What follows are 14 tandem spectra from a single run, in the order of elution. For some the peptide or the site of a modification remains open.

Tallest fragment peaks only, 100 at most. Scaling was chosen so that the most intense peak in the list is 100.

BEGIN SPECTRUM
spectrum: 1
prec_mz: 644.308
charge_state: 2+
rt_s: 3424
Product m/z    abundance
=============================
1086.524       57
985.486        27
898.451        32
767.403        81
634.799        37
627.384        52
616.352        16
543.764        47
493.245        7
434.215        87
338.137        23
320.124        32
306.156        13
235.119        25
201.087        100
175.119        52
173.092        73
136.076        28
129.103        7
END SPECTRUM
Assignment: AETSMSETFKR via the M+1 peak
P(correct): 0.98
Molecular formula: C53H87N15O20S
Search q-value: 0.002
From protein: Penicillin-binding protein 1B (mrcB, Q88DY5)
Precursor neutral mass: 1286.601 Da (M+1 peak)
Residues whose order the peaks leave open: A1-E2, S6-K10
Interpreted peaks: 173.092 is a2 | 175.119 is y1 | 201.087 is b2 | 493.245 is y8(2+) | 543.764 is y9(2+) | 634.799 is precursor-H2O(2+) | 767.403 is y6 | 898.451 is y7 | 985.486 is y8 | 1086.524 is y9

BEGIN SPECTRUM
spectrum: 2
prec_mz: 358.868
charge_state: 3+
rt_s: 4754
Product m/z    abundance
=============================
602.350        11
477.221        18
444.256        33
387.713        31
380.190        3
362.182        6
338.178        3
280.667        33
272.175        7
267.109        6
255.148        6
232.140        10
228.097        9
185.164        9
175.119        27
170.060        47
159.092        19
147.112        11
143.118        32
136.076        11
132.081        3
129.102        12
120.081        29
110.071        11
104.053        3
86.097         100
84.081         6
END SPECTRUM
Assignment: WIVDAASRR via the M+1 peak
P(correct): 0.99
Molecular formula: C47H76N16O13
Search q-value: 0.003
From protein: Ribonucleoside-diphosphate reductase (nrdA, Q88NM8)
Precursor neutral mass: 1073.582 Da (M+1 peak)
Residues whose order the peaks leave open: A5-R8
Interpreted peaks: 86.097 is imm. L/I | 159.092 is imm. W | 175.119 is y1 | 272.175 is a2 | 280.667 is y5(2+) | 338.178 is y6(2+) | 387.713 is y7(2+) | 444.256 is y8(2+)

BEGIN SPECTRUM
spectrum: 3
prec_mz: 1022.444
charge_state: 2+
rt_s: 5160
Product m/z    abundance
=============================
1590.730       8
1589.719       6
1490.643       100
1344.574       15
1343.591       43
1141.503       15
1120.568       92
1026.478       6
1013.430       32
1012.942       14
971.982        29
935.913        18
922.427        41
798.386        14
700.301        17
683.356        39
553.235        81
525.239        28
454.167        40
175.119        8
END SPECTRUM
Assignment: GDGSHVFSDDLDDHNSAVR via the M+1 peak
P(correct): 0.99
Molecular formula: C83H123N27O34
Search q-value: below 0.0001
From protein: Endolytic murein transglycosylase (yceG, Q88LL2)
Precursor neutral mass: 2042.873 Da (M+1 peak)
Residues whose order the peaks leave open: G1-D2, G3-H5, S8-D9, L11-D12, H14-V18
Interpreted peaks: 175.119 is y1 | 454.167 is b5 | 525.239 is a6 | 553.235 is b6 | 683.356 is y6 | 700.301 is b7 | 798.386 is y7 | 935.913 is y17(2+) | 1012.942 is precursor-H2O(2+) | 1013.430 is precursor-NH3(2+) | 1026.478 is y9 | 1141.503 is y10 | 1343.591 is y12 | 1490.643 is y13 | 1589.719 is y14 | 1590.730 is y14 isotope

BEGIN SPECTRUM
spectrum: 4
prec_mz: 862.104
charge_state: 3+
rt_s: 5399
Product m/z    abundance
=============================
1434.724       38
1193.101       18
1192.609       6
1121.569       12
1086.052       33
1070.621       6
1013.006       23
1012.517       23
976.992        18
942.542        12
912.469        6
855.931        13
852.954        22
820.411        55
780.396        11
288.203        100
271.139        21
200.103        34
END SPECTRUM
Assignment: AQAAAFAEIAPGKHWNHAHEATVR via the M+1 peak
P(correct): 0.90
Molecular formula: C115H171N37O32
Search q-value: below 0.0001
From protein: Xaa-Pro aminopeptidase (pepP, Q88CI1)
Precursor neutral mass: 2583.290 Da (M+1 peak)
Residues whose order the peaks leave open: A1-Q2, P11-R24
Interpreted peaks: 200.103 is b2 | 271.139 is b3 | 820.411 is y14(2+) | 855.931 is y15(2+) | 912.469 is y16(2+) | 976.992 is y17(2+) | 1012.517 is y18(2+) | 1086.052 is y19(2+) | 1121.569 is y20(2+) | 1192.609 is y22(2+) | 1193.101 is y22(2+) isotope

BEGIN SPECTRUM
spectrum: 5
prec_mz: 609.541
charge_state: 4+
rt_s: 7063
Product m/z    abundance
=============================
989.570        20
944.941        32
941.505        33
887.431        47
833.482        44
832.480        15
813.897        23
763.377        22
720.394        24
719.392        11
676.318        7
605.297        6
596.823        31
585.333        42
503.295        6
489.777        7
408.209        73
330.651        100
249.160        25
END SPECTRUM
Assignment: RGGHHDFTSMDVDRYVGSQLR via the M+2 peak
P(correct): 0.90
Molecular formula: C102H157N35O33S
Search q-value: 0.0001
From protein: tRNA sulfurtransferase (thiI, Q88CY4)
Precursor neutral mass: 2434.135 Da (M+2 peak)
Residues whose order the peaks leave open: R1-H4, S9-D11, V12-D13, R14-G17, S18-R21
Interpreted peaks: 330.651 is b6(2+) | 408.209 is b4 | 489.777 is y8(2+) | 503.295 is y4 | 596.823 is y10(2+) | 763.377 is y13(2+) | 813.897 is y14(2+) | 887.431 is y15(2+) | 944.941 is y16(2+)

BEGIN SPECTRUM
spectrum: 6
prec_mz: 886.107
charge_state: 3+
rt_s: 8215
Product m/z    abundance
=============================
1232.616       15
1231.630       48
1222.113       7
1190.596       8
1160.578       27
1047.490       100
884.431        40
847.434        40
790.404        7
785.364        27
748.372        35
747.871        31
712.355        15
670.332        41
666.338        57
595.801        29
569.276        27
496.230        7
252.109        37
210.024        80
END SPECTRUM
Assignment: HNMLGIKTEGDVQAIYVDTPGMHK via the M+2 peak
P(correct): 0.90
Molecular formula: C115H184N32O36S2
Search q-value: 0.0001
From protein: GTPase Era (era, Q88MY4)
Precursor neutral mass: 2655.299 Da (M+2 peak)
Residues whose order the peaks leave open: H1-N2, M3-L4, G5-I6, K7-Q13, P20-K24
Interpreted peaks: 252.109 is b2 | 496.230 is b4 | 569.276 is y5 | 666.338 is b6 | 670.332 is y6 | 712.355 is b13(2+) | 747.871 is b14(2+) | 748.372 is b14(2+) isotope | 785.364 is y7 | 884.431 is y8 | 1047.490 is y9 | 1160.578 is y10 | 1231.630 is y11

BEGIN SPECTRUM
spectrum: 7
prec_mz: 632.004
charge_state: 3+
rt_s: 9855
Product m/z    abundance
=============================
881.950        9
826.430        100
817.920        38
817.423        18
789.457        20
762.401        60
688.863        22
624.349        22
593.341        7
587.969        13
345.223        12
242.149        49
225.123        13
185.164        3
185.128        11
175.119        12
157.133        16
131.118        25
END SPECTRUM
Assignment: LQQFENAVLAYRDAVR via the M+1 peak
P(correct): 0.90
Molecular formula: C84H133N25O25
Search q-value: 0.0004
From protein: Methyl-accepting chemotaxis protein McpS (mcpS, Q88E10)
Precursor neutral mass: 1892.990 Da (M+1 peak)
Residues whose order the peaks leave open: L1-Q2, N6-D13, A14-V15
Interpreted peaks: 157.133 is int. LA-CO | 175.119 is y1 | 185.128 is int. LA | 225.123 is b2-NH3 | 242.149 is b2 | 345.223 is y3 | 624.349 is y11(2+) | 688.863 is y12(2+) | 762.401 is y13(2+) | 817.423 is y14-H2O(2+) | 817.920 is y14-NH3(2+) | 826.430 is y14(2+) | 881.950 is y15-NH3(2+)

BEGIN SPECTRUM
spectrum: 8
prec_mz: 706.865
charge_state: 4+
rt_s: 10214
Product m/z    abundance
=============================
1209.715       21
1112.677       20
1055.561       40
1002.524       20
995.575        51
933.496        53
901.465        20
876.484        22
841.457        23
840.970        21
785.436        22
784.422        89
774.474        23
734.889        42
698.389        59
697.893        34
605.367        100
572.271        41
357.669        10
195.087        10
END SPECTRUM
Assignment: GHGLPHDPFNAIVGPRPIGWISSQDR via the M+1 peak
P(correct): 0.90
Molecular formula: C127H191N39O35
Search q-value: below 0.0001
From protein: Flavin reductase like domain-containing protein (PP_1398, Q88N18)
Precursor neutral mass: 2823.431 Da (M+1 peak)
Residues whose order the peaks leave open: G1-H2, G3-D7, P8-F9, G14-R26
Interpreted peaks: 195.087 is b2 | 357.669 is b7(2+) | 572.271 is b11(2+) | 734.889 is y13(2+) | 784.422 is y14(2+) | 840.970 is y15(2+) | 876.484 is y16(2+) | 933.496 is y17(2+) | 1055.561 is y19(2+)

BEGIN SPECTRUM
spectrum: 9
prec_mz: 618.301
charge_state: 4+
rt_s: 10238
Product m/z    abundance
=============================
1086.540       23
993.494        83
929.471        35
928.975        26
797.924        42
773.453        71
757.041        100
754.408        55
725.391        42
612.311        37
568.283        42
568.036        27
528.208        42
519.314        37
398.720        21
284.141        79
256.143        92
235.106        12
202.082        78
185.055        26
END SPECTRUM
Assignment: SNPWEDFSGQFN(+0.98)KGDKITGTIK
P(correct): 0.60
Not ruled out: SNPWEDFSGQ(+0.98)FNKGDKITGTIK (0.25); something unlisted (0.15)
From protein: 30S ribosomal protein S1 (rpsA, Q88M03)
Precursor neutral mass: 2469.175 Da
Interpreted peaks under the best match: 185.055 is b2-NH3 | 202.082 is b2 | 235.106 is int. FS | 256.143 is int. PW-CO | 284.141 is int. PW | 519.314 is y5 | 528.208 is int. PWED | 568.036 is y20(4+) | 568.283 is y20(4+) isotope | 754.408 is y14(2+) | 757.041 is y20(3+) | 797.924 is y15(2+) | 928.975 is y17(2+) | 929.471 is y17(2+) isotope | 993.494 is y18(2+) | 1086.540 is y19(2+)

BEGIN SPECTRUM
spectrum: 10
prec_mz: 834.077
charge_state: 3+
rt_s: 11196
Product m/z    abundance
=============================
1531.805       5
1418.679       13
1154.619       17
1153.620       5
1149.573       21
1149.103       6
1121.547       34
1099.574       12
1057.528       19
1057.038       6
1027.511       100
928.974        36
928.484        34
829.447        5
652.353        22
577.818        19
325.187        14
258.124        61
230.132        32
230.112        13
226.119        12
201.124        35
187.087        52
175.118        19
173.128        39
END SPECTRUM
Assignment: AWEGEAPQVIYLDPMFPHRDK via the M+1 peak
P(correct): 0.90
Molecular formula: C115H167N29O32S
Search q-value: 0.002
From protein: Ribosomal RNA small subunit methyltransferase J (rsmJ, Q88MQ7)
Precursor neutral mass: 2499.209 Da (M+1 peak)
Residues whose order the peaks leave open: A1-W2, G4-A6, P7-I10, Y11-D13, P14-F16, P17-K21
Interpreted peaks: 226.119 is int. PQ | 230.132 is a2 | 258.124 is b2 | 325.187 is int. PQV | 652.353 is y5 | 928.484 is y15(2+) | 1027.511 is y8 | 1057.038 is y18(2+) | 1121.547 is y19(2+) | 1418.679 is y11

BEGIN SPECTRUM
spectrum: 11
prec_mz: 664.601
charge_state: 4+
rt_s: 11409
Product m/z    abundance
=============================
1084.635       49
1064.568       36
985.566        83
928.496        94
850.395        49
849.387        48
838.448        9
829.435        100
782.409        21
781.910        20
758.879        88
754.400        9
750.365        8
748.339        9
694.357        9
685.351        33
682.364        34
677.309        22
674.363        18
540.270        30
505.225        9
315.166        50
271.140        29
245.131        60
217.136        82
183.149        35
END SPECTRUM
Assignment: LKVNAAFHSFGGGTEPIVFYC(+57.02)VIK via the M+1 peak
P(correct): 0.60
Not ruled out: something unlisted (0.40)
Precursor neutral mass: 2654.375 Da (M+1 peak)
Interpreted peaks: 682.364 is y5 | 685.351 is b14-H2O(2+) | 694.357 is b14(2+) | 750.365 is b15-NH3(2+) | 758.879 is b15(2+) | 829.435 is y6 | 928.496 is y7

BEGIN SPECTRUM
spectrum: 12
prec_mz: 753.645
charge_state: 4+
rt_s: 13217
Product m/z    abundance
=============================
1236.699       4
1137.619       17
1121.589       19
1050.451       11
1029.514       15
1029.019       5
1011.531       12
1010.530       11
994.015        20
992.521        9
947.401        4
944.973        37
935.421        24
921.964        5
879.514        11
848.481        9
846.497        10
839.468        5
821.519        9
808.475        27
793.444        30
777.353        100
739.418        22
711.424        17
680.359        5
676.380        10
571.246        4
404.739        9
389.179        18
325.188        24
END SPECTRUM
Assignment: LIAEWKPDAIVVGLPLNMDGTPSEMSAR via the M+1 peak
P(correct): 0.85
Not ruled out: something unlisted (0.15)
Molecular formula: C133H216N34O41S2
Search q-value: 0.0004
From protein: Putative pre-16S rRNA nuclease (PP_4996, Q88D32)
Precursor neutral mass: 3010.551 Da (M+1 peak)
Residues whose order the peaks leave open: L1-D8, V12-M18, G20-T21, P22-R28
Interpreted peaks: 325.188 is int. PLN | 389.179 is y7(2+) | 777.353 is y7 | 793.444 is b15-NH3(2+) | 935.421 is y9 | 994.015 is y19(2+) | 1029.514 is y20(2+) | 1050.451 is y10 | 1137.619 is b10 | 1236.699 is b11

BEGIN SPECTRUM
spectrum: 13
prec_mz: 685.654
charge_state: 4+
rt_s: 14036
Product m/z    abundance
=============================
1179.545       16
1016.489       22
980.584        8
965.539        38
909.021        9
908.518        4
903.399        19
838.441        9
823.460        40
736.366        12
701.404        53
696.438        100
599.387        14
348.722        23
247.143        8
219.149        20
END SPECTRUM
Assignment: MRIEPRPLPPTLPFLGNLPPLLTR via the M+1 peak
P(correct): 0.90
Molecular formula: C128H212N34O30S
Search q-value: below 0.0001
From protein: Single-stranded-DNA-specific exonuclease RecJ (recJ, Q88MU1)
Precursor neutral mass: 2738.587 Da (M+1 peak)
Residues whose order the peaks leave open: M1-L12, P13-F14, P20-R24
Interpreted peaks: 348.722 is y6(2+) | 599.387 is y5 | 696.438 is y6 | 701.404 is b12(2+) | 823.460 is b14(2+) | 908.518 is b16(2+) | 909.021 is b16(2+) isotope | 965.539 is b17(2+) | 980.584 is y9

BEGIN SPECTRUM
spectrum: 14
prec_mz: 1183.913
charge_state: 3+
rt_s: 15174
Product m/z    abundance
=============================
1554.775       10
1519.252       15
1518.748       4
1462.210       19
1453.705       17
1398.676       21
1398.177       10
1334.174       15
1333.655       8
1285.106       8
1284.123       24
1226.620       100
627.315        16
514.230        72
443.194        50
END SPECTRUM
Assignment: C(+39.99)SIVAIQEVDPQETNKYGVIAGEMIRDDIFR
P(correct): 0.35
Not ruled out: something unlisted (0.65)
Precursor neutral mass: 3548.717 Da
Interpreted peaks: 443.194 is b4 | 514.230 is b5 | 627.315 is b6 | 1226.620 is y21(2+) | 1284.123 is y22(2+) | 1333.655 is y23(2+) | 1398.177 is y24(2+) | 1398.676 is y24(2+) isotope | 1453.705 is y25-NH3(2+) | 1462.210 is y25(2+) | 1518.748 is y26(2+)

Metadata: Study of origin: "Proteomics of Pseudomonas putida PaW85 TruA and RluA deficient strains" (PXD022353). The sample originates from Pseudomonas putida KT2440. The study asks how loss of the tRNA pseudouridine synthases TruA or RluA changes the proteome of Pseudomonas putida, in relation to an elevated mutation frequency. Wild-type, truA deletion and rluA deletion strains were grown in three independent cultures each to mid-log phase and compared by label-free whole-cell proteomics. Sample conditions: strain: PaW85 (KT2440 isogenic); material: whole cells; genotype: wild type; medium: M9 glucose + casamino acids; time: mid-log phase. The sample was digested using trypsin. The spectra were recorded on LTQ Orbitrap XL.